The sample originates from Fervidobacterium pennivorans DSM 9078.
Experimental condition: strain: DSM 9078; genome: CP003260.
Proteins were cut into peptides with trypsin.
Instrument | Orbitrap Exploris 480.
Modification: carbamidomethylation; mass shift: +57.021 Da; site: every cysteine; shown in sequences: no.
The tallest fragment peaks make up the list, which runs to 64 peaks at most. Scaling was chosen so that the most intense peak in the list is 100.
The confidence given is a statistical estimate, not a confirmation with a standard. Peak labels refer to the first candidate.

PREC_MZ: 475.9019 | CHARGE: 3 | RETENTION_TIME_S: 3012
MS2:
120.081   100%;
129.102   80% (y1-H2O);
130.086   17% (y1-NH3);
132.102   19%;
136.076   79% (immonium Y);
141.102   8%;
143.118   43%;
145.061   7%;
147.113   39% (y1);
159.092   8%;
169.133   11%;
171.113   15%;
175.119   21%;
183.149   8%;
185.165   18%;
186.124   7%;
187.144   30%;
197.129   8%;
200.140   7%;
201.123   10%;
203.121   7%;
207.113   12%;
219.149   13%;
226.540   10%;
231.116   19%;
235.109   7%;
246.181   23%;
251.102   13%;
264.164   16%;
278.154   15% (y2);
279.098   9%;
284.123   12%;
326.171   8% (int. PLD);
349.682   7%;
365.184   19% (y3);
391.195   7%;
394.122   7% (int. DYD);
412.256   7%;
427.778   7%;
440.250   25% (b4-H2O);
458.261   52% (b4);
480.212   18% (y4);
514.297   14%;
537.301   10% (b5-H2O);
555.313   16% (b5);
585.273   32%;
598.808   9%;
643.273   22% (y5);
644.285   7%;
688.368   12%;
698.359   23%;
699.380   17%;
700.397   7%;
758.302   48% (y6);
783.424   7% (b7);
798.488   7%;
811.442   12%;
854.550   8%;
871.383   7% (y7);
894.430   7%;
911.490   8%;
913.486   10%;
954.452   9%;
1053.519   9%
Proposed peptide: KLDTPLDYDSMK (0.99)
Mods: none; Molecular formula: C62H100N14O22S; Error: -1.3 ppm; Matched intensity: 41%; Bond coverage: 8 of 11; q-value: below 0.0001; Species: Fervidobacterium pennivorans; Measured neutral mass: 1424.684 Da; Residues whose order the peaks leave open: K1-T4